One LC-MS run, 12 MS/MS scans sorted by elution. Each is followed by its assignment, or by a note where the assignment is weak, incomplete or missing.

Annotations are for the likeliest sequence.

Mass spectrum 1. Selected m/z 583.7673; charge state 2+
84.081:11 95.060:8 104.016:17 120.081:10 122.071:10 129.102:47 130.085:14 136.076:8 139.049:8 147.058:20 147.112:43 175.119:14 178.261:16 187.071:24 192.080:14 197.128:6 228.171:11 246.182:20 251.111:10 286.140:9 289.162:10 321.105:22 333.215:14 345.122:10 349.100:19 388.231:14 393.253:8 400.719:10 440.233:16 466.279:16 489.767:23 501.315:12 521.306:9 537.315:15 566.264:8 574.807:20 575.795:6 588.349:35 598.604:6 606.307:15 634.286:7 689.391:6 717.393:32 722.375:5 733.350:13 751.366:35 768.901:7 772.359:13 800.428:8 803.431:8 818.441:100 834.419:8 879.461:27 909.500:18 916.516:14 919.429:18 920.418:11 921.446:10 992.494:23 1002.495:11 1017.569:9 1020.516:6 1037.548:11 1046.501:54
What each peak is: 175.12: y1; 289.16: y2; 388.23: y3; 501.32: y4; 588.35: y5; 717.39: y6; 818.44: y7; 992.49: y8; 349.10: b2; 800.43: y7-H2O; 400.72: y7-H2O(2+); 147.06: a1; 321.11: a2
Proposed sequence: C[+71.0371]C[+71.0371]TESLVNR
Estimated confidence: probable, 90%

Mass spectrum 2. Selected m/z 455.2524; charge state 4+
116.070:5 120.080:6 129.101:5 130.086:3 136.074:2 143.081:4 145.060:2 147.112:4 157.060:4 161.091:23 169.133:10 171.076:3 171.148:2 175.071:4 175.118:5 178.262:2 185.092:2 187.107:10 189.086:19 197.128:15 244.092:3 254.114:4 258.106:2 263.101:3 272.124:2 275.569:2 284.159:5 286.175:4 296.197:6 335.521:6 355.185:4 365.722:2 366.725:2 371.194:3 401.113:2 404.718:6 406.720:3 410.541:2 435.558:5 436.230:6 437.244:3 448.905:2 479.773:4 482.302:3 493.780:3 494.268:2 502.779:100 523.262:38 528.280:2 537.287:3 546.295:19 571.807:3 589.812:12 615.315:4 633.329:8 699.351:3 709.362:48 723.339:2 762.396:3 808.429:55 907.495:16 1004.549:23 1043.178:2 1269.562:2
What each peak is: 147.11: y1; 406.72: y8(2+); 709.36: b6; 355.19: b6(2+); 808.43: b7; 404.72: b7(2+); 907.50: b8; 129.10: y1-H2O; 130.09: y1-NH3; 187.11: y2-NH3
Proposed sequence: EKSHINVVVIGHVDSGK
Estimated confidence: probable, 90%
Calculated monoisotopic mass: 1816.9795 Da | Precursor error: +0.5 ppm | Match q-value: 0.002

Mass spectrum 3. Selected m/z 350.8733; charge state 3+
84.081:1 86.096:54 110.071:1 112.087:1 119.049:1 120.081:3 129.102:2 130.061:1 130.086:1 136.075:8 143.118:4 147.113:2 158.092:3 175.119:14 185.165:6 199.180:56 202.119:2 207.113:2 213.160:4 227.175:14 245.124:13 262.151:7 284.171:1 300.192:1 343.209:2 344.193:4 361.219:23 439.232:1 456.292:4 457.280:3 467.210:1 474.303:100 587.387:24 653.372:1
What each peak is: 147.11: y1; 284.17: y2; 653.37: y6; 129.10: y1-H2O; 130.09: y1-NH3; 143.12: a2; 84.08: immonium K-NH3; 86.10: immonium L/I; 110.07: immonium H
Proposed sequence: GLINANLAHK
Estimated confidence: likely, 75%
Competing matches: HPALGTISVR - unlikely, 10%

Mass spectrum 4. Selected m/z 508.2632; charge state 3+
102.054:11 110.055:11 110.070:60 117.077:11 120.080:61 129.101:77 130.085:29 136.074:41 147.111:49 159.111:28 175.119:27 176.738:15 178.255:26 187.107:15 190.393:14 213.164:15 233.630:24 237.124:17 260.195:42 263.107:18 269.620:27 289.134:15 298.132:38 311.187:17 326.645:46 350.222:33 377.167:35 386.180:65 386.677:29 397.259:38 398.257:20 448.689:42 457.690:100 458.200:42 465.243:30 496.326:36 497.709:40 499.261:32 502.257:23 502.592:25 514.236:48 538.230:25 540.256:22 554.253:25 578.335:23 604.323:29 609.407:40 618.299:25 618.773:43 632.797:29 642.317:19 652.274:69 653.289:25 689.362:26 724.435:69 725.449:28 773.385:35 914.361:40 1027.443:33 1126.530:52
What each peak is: 147.11: y1; 260.20: y2; 397.26: y3; 496.33: y4; 609.41: y5; 724.44: y6; 538.23: b4; 269.62: b4(2+); 298.13: b5(2+); 652.27: b6; 326.65: b6(2+); 914.36: b8; 457.69: b8(2+); 1027.44: b9; 514.24: b9(2+); 1126.53: b10; 129.10: y1-H2O; 130.09: y1-NH3; 448.69: b8-H2O(2+); 102.05: a1; 502.26: p-H2O(3+); 502.59: p-NH3(3+); 465.24: internal-DLVH; 110.07: immonium H; 120.08: immonium F
Proposed sequence: ERHDGGFDLVHIK
Estimated confidence: confident, 99%
Calculated monoisotopic mass: 1521.7688 Da | Precursor error: -0.7 ppm | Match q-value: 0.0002

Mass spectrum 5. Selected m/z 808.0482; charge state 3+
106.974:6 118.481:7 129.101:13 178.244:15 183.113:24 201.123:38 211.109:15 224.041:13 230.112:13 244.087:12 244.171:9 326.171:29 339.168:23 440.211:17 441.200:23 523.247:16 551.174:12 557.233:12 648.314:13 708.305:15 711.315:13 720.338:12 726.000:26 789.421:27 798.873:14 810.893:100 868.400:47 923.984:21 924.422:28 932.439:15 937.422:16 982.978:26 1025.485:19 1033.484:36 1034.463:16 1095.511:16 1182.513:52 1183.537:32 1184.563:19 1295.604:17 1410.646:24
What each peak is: 937.42: y7; 1095.51: y9; 1182.51: y10; 1295.60: y11; 648.31: y11(2+); 1410.65: y12; 810.89: y14(2+); 868.40: y15(2+); 932.44: y16(2+); 982.98: y17(2+); 1033.48: y18(2+); 129.10: y1-H2O; 211.11: b2-H2O; 339.17: b3-H2O; 440.21: b4-H2O; 441.20: b4-NH3; 201.12: a2; 230.11: internal-QT; 326.17: internal-DPL
Proposed sequence: EVQTTQDPLDISASKTEEC[+71.0371]EK
Estimated confidence: probable, 90%

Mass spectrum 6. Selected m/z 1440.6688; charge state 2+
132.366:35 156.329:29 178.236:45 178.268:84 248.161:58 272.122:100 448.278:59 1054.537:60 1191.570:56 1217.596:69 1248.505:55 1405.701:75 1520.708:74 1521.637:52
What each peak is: 248.16: y2; 448.28: y4; 1054.54: y10; 1217.60: y11; 1405.70: y13; 1520.71: y14; 272.12: b3
Proposed sequence: DGVLDSVTDQDSKDSTYSMSSTLSLTK
Estimated confidence: probable, 90%
Calculated monoisotopic mass: 2879.3230 Da | Precursor error: +0.0 ppm | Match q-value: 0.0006

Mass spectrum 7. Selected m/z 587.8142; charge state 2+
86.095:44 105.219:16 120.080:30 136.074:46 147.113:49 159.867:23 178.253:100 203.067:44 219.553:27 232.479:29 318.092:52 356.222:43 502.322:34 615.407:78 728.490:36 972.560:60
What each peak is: 147.11: y1; 502.32: y4; 615.41: y5; 728.49: y6; 972.56: y8; 203.07: b2; 318.09: b3; 86.10: immonium L/I
Proposed sequence: SDDEIIEIIK
Estimated confidence: confident, 99%
Calculated monoisotopic mass: 1173.6129 Da | Precursor error: +0.8 ppm | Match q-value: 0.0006

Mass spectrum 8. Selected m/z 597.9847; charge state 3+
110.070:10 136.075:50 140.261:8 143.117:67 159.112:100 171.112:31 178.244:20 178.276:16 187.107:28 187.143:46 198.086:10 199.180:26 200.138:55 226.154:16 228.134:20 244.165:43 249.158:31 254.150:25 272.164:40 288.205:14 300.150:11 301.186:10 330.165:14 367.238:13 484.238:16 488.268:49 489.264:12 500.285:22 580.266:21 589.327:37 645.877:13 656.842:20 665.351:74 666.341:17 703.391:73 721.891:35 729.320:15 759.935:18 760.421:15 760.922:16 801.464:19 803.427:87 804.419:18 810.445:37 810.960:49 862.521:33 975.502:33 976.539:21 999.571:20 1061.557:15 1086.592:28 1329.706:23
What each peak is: 288.21: y2; 862.52: y7; 999.57: y8; 500.29: y8(2+); 1086.59: y9; 1329.71: y11; 665.35: y11(2+); 721.89: y12(2+); 803.43: y13(2+); 187.11: b2; 656.84: y11-NH3(2+); 159.11: a2; 110.07: immonium H; 136.08: immonium Y
Proposed sequence: SVYIDQSHSLNLFLR
Estimated confidence: confident, 99%
Calculated monoisotopic mass: 1790.9315 Da | Precursor error: +0.4 ppm | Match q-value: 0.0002

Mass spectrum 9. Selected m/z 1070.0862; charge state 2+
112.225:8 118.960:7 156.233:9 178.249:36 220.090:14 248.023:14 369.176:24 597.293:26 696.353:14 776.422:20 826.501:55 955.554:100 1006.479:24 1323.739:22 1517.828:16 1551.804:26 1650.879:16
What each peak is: 220.09: y2; 826.50: b7; 955.55: b8; 1323.74: b12; 1551.80: b14; 776.42: b14(2+); 1650.88: b15; 369.18: internal-PGVD
Proposed sequence: RITQITIEPGVDVEVVVASN
Estimated confidence: probable, 90%
Calculated monoisotopic mass: 2138.1583 Da | Precursor error: -0.2 ppm | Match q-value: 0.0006

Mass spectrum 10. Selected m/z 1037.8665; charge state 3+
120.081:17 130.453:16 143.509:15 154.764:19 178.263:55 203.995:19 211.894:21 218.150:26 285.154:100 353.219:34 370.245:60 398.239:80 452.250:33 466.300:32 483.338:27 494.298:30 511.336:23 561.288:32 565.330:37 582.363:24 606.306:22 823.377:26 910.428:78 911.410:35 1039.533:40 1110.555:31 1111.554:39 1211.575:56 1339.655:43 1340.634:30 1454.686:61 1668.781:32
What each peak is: 218.15: y2; 561.29: y5; 823.38: y7; 910.43: y8; 1211.58: y11; 1339.66: y13; 1454.69: y14; 1668.78: y16; 285.15: b3; 398.24: b4; 582.36: b6; 494.30: b5-NH3; 565.33: b6-NH3; 370.25: a4; 120.08: immonium F
Proposed sequence: LGNLIAIYDDNKITIDGATSISFDEDVAK
Estimated confidence: probable, 90%
Calculated monoisotopic mass: 3110.5659 Da | Precursor error: +3.8 ppm | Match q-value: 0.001

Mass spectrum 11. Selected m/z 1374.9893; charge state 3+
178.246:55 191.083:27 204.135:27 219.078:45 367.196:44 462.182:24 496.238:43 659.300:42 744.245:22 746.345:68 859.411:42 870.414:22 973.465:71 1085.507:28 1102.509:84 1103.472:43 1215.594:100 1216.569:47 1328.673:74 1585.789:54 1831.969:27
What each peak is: 204.14: y2; 367.20: y3; 496.24: y4; 659.30: y5; 746.35: y6; 859.41: y7; 973.47: y8; 1102.51: y9; 1215.59: y10; 1328.67: y11; 1585.79: y14; 219.08: b2; 1103.47: b21-H2O(2+); 191.08: a2
Proposed sequence: M[+15.9949]ADQC[+71.0371]DGLQGFLFTHSLGGGTGSGLGSLLLENLSYEYGK
Estimated confidence: probable, 90%

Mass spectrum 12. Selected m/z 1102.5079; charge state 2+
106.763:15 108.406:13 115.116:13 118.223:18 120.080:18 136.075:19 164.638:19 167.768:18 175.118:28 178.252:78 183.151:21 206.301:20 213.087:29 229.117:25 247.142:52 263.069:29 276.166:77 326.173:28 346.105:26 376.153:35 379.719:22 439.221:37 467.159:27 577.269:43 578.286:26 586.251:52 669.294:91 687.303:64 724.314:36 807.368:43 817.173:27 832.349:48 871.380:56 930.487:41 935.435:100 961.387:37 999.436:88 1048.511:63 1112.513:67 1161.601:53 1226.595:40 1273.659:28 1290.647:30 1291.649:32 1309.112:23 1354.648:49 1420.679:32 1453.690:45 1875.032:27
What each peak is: 175.12: y1; 276.17: y2; 577.27: y4; 724.31: y5; 871.38: y6; 999.44: y7; 1112.51: y8; 1354.65: y10; 439.22: b4; 586.25: b5; 687.30: b6; 935.44: y7-CH4SO; 1161.60: y9-CH4SO; 1290.65: y10-CH4SO; 669.29: b6-H2O; 832.35: b7-H2O; 961.39: b8-H2O; 229.12: internal-LD; 263.07: internal-DM(ox); 376.15: internal-LDM(ox); 120.08: immonium F; 136.08: immonium Y; 1291.65: y10-CH4SO iso1
Proposed sequence: (pyro)-QVLDM(ox)TYELIQFM(ox)WDTR
Estimated confidence: confident, 99%
Calculated monoisotopic mass: 2202.9966 Da | Precursor error: +2.1 ppm | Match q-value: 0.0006

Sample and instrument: Sample details: organism: Saccharomyces cerevisiae. Proteolysis was carried out with trypsin. Fragmentation = HCD.